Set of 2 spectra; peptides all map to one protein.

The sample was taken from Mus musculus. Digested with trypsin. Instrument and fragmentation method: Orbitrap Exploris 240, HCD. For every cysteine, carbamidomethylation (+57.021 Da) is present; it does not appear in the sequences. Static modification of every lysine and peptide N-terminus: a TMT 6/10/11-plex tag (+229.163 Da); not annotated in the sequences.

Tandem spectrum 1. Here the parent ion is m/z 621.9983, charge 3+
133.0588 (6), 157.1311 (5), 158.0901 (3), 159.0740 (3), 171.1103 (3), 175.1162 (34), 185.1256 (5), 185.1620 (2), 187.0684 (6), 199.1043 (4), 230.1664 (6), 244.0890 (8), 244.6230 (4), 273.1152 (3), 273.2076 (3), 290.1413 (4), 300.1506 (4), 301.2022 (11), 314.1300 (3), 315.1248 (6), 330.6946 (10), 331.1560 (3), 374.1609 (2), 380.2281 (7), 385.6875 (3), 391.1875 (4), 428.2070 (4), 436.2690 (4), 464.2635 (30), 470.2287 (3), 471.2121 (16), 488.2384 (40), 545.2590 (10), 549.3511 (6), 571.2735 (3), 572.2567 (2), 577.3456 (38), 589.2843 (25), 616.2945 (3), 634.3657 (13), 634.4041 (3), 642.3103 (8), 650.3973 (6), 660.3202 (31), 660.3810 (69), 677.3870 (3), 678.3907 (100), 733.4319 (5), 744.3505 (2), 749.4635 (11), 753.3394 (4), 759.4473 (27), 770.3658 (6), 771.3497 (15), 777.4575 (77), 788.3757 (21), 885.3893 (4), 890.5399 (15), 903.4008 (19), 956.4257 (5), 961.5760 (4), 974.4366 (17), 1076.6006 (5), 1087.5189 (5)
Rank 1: AYLTVLADQATPTN[+0.9840]R [0.99]
Annotation: 157.13 = int LA-CO; 158.09 = y1-NH3; 159.07 = int AD-CO; 171.11 = int TP-CO; 175.12 = y1; 185.13 = int LA; 187.07 = int AD; 199.10 = int TP; 230.17 = tag ion; 244.09 = int DQ; 244.62 = y4^2; 273.12 = y2-NH3; 273.21 = a1; 290.14 = y2; 300.15 = int LAD; 301.20 = b1; 314.13 = int PTN[+0.9840]; 315.12 = int ADQ; 374.16 = y3-NH3; 385.69 = y7-H2O^2; 391.19 = y3; 428.21 = int LADQ; 436.27 = a2; 464.26 = b2; 470.23 = y4-H2O; 471.21 = y4-NH3; 488.24 = y4; 549.35 = a3; 571.27 = y5-H2O; 572.26 = y5-NH3; 577.35 = b3; 589.28 = y5; 642.31 = y6-H2O; 650.40 = a4; 660.32 = y6; 660.38 = b4-H2O; 678.39 = b4; 749.46 = a5; 759.45 = b5-H2O; 770.37 = y7-H2O; 771.35 = y7-NH3; 777.46 = b5; 788.38 = y7; 885.39 = y8-H2O; 890.54 = b6; 903.40 = y8; 956.43 = y9-H2O; 961.58 = b7; 974.44 = y9; 1076.60 = b8; 1087.52 = y10

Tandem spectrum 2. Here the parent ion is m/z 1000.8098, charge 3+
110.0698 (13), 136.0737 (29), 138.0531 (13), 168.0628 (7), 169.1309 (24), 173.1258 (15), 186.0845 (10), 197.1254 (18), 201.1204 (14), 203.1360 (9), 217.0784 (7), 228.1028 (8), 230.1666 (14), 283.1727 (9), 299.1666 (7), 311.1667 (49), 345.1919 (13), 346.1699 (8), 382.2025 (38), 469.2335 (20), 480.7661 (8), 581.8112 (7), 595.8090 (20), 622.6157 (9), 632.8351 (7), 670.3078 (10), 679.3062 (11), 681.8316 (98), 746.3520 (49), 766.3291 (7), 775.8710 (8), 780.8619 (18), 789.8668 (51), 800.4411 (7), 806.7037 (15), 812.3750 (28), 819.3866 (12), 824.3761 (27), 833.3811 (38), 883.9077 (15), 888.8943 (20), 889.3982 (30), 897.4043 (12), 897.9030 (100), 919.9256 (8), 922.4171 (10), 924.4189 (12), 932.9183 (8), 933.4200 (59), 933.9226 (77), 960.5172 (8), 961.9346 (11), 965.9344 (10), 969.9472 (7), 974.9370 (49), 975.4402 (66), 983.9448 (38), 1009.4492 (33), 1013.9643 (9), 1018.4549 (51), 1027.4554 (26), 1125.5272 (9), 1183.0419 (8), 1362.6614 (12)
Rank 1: DKEETEGN[+0.9840]ESSEATSPVNAIYSLA [0.95]
Annotation: 136.07 = imm(Y); 169.13 = int PV-CO; 173.13 = int SL-CO; 186.08 = int NA; 197.13 = int PV; 201.12 = int SL; 203.14 = y2; 217.08 = int ES; 230.17 = tag ion; 299.17 = int NAI; 311.17 = int PVN; 345.19 = b1; 382.20 = int PVNA; 480.77 = b4^2; 595.81 = b6^2; 681.83 = b8^2; 746.35 = b9^2; 780.86 = b10-H2O^2; 789.87 = b10^2; 824.38 = b11-H2O^2; 833.38 = b11^2; 888.89 = b12-H2O^2; 889.40 = b12-NH3^2; 897.90 = b12^2; 924.42 = b13-H2O^2; 933.42 = b13^2; 933.92 = b13^2+i; 960.52 = b4; 974.94 = b14-H2O^2; 975.44 = b14-H2O^2+i; 983.94 = b14^2; 1018.45 = b15-H2O^2; 1027.46 = b15^2; 1125.53 = b17^2; 1362.66 = b8

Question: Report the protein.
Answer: Neurofascin (Nfasc, Q810U3).

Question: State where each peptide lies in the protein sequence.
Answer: AYLTVLADQATPTNR (605-619), DKEETEGNESSEATSPVNAIYSLA (1217-1240).

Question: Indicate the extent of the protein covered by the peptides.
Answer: 3% of the sequence (39 out of 1240 residues).